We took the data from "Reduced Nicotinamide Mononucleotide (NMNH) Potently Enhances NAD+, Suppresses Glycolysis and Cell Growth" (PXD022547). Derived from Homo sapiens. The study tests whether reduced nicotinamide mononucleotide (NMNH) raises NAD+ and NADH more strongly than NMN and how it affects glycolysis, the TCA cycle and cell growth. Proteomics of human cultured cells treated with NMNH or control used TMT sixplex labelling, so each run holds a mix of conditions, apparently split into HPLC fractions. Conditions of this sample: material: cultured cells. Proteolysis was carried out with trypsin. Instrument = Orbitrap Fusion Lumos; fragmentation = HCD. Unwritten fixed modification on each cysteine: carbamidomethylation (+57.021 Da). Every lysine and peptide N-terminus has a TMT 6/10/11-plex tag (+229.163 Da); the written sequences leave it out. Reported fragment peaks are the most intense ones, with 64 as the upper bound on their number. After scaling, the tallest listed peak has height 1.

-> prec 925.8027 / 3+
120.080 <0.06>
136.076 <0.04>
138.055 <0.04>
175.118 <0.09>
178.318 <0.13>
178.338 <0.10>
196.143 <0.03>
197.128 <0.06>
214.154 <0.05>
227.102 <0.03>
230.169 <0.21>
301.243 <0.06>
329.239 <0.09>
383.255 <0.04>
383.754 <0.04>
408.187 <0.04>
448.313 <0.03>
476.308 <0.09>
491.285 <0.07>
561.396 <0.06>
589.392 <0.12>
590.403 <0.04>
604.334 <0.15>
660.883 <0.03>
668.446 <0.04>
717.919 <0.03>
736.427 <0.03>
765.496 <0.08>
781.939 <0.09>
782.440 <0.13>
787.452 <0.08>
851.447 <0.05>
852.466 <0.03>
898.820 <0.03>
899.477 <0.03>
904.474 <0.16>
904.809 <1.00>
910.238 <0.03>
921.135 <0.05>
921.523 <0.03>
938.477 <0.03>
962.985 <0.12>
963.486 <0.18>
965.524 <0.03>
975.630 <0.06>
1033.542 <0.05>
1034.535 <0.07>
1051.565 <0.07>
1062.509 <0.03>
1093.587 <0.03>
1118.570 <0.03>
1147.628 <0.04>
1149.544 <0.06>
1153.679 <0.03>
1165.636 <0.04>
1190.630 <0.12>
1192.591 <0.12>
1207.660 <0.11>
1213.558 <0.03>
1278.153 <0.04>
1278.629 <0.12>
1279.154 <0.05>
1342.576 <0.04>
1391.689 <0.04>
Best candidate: VFIM[Oxidation]DSCDELIPEYLNFIRGV
Est. probability: 99%
Close rivals: nothing close
Mods: oxidation on M4
Molecular formula: C123[13C]4H196N27[15N]O37S2
Monoisotopic mass: 2774.3862 Da
Precursor error: +0.0 ppm
Backbone bonds with an ion: 10 of 20
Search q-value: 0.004
Source protein: Heat shock protein HSP 90-beta (HSP90AB1, P08238)
Precursor neutral mass: 2774.386 Da
Stretches of unproven order: C7-D8, P12-E13, Y14-V21
Interpreted peaks:
m/z 120.080: immonium F
m/z 136.076: immonium Y
m/z 230.169: tag ion
m/z 301.243: a(1)+
m/z 329.239: b(1)+
m/z 448.313: a(2)+
m/z 476.308: b(2)+
m/z 491.285: y(8)++
m/z 561.396: a(3)+
m/z 589.392: b(3)+
m/z 604.334: y(10)++
m/z 736.427: b(4)+
m/z 781.939: y(13)++
m/z 782.440: y(13)++ isotope
m/z 787.452: b(5)-CH4SO+
m/z 851.447: b(5)+
m/z 904.474: p-CH4SO+++
m/z 938.477: b(6)+
m/z 962.985: y(16)++
m/z 963.486: y(16)++ isotope
m/z 1093.587: y(9)-NH3+
m/z 1149.544: b(8)-CH4SO+
m/z 1190.630: y(10)-NH3+
m/z 1207.660: y(10)+
m/z 1213.558: b(8)+
m/z 1342.576: b(9)+